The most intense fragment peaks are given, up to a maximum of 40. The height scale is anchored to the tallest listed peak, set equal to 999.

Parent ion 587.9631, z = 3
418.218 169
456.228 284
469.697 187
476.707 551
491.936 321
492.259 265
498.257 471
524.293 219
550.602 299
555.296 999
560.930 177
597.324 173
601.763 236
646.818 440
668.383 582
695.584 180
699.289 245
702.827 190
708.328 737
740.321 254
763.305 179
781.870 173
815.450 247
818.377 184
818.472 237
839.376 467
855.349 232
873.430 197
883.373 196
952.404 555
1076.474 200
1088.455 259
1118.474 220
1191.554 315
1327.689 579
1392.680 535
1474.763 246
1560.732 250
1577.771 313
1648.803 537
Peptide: IAWTVNDM[Oxidation]FIVGSHR - 0.99
Modifications: oxidation on M8
Theoretical neutral mass: 1760.8668 Da
Precursor mass error: +0.4 ppm
Matched intensity: 28%
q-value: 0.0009
Species: Homo sapiens
Observed mass: 1760.867 Da
What each peak is: 555.30 (y5) | 668.38 (y6) | 1648.80 (y14) | 1191.55 (y10) | 1577.77 (y13) | 456.23 (y4) | 1560.73 (y13-NH3) | 815.45 (y7) | 1076.47 (b9-H2O)

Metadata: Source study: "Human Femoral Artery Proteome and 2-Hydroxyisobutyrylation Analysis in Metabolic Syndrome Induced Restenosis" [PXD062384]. The material is from Homo sapiens. Tissue ground in liquid nitrogen, lysed in Triton X-100 buffer with protease inhibitors, acetone precipitated, trypsin digested, reduced and alkylated, desalted on Strata X SPE; Khib peptide enrichment for the modification analysis; timsTOF Pro LC-MS/MS. Enzymatic digestion was performed using trypsin. For these measurements the instrument was timsTOF Pro. These are deconvoluted peaks, so an ion of higher charge, the precursor included, can appear at its 1+ m/z.